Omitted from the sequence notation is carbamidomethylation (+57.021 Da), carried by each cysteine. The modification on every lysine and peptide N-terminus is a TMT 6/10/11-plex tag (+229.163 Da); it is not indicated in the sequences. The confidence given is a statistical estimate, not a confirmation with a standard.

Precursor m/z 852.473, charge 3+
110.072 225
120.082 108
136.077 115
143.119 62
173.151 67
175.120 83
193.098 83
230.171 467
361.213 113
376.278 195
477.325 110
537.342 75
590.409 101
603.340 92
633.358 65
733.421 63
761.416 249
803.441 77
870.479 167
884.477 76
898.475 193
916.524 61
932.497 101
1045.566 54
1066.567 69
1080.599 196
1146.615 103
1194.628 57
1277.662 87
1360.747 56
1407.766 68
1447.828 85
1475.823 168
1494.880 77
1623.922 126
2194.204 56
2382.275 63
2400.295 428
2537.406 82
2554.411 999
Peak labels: 376.278 y1, 884.477 y5, 1080.599 y7, 1494.880 y9, 1623.922 y10, 361.213 b1, 603.340 b3, 932.497 b6, 1475.823 b9, 1447.828 a9, 120.082 immonium F, 230.171 whole tag
Interpretation: MLETIDEGKPVTEFMK (high)
PTMs: only the fixed ones
Molecular formula: C106[13C]12H194N21[15N]3O33S2
Calculated mass: 2554.3995 Da
Explained intensity: 32%
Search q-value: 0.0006
Source protein: 2-Oxopent-4-enoate hydratase (mhpD2, Q0KFC6)
Position in protein: 283-298
Taxon: Cupriavidus necator
Residues the ladder does not order: L2-E3, T4-D6, G8-K9, P10-V11, T12-M15

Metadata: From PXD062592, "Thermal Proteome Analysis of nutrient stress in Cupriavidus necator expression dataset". Source organism: Cupriavidus necator H16. Conditions of this sample: strain: H16; material: cells. Proteins were digested with trypsin. Instrument: Q Exactive. The peak lists were processed by MaxQuant, which moves fragments of known charge to their 1+ m/z.